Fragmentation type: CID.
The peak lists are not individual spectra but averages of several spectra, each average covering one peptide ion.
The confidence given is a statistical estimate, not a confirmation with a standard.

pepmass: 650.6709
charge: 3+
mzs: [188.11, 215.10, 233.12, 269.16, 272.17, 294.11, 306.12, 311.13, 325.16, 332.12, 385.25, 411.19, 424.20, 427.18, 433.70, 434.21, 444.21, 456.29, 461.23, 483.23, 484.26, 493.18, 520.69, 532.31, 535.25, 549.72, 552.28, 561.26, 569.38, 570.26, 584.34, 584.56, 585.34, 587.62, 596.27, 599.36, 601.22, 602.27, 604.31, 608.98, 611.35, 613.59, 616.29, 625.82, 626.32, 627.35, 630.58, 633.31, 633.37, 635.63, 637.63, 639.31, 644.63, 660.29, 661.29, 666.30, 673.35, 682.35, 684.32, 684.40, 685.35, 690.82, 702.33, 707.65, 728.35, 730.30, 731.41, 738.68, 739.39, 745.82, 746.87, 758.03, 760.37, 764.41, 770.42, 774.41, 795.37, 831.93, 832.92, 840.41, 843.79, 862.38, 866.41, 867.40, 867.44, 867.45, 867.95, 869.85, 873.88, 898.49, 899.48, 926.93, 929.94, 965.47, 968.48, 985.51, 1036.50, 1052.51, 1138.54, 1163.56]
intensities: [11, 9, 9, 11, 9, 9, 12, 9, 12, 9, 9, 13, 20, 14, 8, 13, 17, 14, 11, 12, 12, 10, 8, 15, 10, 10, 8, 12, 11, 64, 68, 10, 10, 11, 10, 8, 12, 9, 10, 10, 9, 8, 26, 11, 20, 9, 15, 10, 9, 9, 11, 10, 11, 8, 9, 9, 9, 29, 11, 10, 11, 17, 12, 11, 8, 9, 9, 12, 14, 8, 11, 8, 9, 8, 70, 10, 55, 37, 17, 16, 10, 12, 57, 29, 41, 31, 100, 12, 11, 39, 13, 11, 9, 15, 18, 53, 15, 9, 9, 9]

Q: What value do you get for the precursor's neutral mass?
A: (m/z − 1.00728) × 3 = 1948.991 Da.

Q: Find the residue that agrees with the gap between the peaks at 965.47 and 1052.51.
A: The spacing of 87.04 matches serine (S), whose residue mass is 87.03.

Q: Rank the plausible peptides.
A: DAHVFPQAVSQWQALPR (99%)

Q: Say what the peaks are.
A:
272.17	y2
306.12	b3-18
325.16	b6-18^2
385.25	y3
433.70	b8^2
444.21	internal FPQA
456.29	y4
570.26	b5
584.34	y5
682.35	y12-17^2
764.41	y13^2
770.42	y6
795.37	b7
866.41	b8
867.40	b8 iso1
898.49	y7
899.48	y7 iso1
965.47	b9
968.48	y8-17
985.51	y8
1052.51	b10